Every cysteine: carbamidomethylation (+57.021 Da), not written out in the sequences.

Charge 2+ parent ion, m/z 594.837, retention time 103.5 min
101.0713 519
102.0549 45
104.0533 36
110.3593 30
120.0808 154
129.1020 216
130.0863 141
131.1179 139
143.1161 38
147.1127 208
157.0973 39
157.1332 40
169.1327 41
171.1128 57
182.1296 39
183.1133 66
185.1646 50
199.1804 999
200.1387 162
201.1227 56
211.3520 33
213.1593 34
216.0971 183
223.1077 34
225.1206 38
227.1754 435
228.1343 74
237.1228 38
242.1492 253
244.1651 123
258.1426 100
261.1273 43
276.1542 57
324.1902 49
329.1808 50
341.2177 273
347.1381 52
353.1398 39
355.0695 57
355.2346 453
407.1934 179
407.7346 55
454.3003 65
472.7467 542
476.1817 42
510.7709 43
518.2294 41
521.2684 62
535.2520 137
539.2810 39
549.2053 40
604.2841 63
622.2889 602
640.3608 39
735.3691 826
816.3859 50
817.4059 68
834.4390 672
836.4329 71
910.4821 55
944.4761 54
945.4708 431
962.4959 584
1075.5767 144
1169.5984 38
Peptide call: ILQVLSQMEK (99%)
Formula: C52H93N13O16S | Intensity explained: 85% | Organism: Homo sapiens | Stretches of unproven order: none
What each peak is:
101.07 Q immonium
102.05 E immonium
104.05 M immonium
129.10 y1-H2O
130.09 y1-NH3
147.11 y1
183.11 internal LS-H2O
185.16 internal VL-CO
199.18 a2
200.14 internal QV-CO
201.12 internal LS
213.16 internal VL
216.10 internal SQ
227.18 b2
228.13 internal QV
242.15 internal LQ
258.14 y2-H2O
276.15 y2
329.18 internal LSQ
341.22 internal LQV
347.14 internal SQM
355.23 b3
407.19 y3
454.30 b4
472.75 y8-H2O++
476.18 internal SQME
518.23 y4-NH3
535.25 y4
604.28 y5-H2O
622.29 y5
735.37 y6
817.41 y7-NH3
834.44 y7
944.48 y8-H2O
945.47 y8-NH3
962.50 y8
1075.58 y9

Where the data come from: The sample was taken from Homo sapiens. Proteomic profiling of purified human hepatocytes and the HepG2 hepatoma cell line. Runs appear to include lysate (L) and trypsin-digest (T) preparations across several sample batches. Conditions of this sample: method: Q Exactive, LC-MS/MS. The experiment used HCD for fragmentation.